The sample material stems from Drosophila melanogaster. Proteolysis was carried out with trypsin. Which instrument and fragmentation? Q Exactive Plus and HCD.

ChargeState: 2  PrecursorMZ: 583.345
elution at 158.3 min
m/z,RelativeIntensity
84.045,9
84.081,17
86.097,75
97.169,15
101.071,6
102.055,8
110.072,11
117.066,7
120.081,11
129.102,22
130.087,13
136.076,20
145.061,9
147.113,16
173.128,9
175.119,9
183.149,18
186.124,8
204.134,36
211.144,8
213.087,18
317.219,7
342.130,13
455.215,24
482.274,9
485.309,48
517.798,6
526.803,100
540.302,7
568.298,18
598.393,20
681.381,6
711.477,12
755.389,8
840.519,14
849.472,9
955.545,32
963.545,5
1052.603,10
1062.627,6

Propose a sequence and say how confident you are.
LPDELLPAIGK
P(correct): 99%
Competing matches: n/a

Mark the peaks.
* 147.113 = y1
* 204.134 = y2
* 317.219 = y3
* 485.309 = y5
* 598.393 = y6
* 711.477 = y7
* 840.519 = y8
* 955.545 = y9
* 1052.603 = y10
* 526.803 = y10++
* 211.144 = b2
* 455.215 = b4
* 568.298 = b5
* 681.381 = b6
* 849.472 = b8
* 129.102 = y1-H2O
* 130.087 = y1-NH3
* 186.124 = y2-H2O
* 517.798 = y10-H2O++
* 183.149 = a2
* 540.302 = a5
* 213.087 = internal-PD
* 342.130 = internal-PDE
* 84.045 = imm E-H2O
* 84.081 = imm K-NH3
* 86.097 = imm L/I
* 102.055 = imm E

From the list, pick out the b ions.
b2, b4, b5, b6 and b8.

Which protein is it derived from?
Uncharacterized protein, isoform C (CG1295, M9MRV7), residues 64 to 74 (not unique: other genes encoding it, 1).

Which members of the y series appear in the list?
y1, y2, y3, y5, y6, y7, y8, y9 and y10.

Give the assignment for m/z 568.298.
The m/z 568.298 peak is b5, meaning the first 5 residues (LPDEL), charge 1+.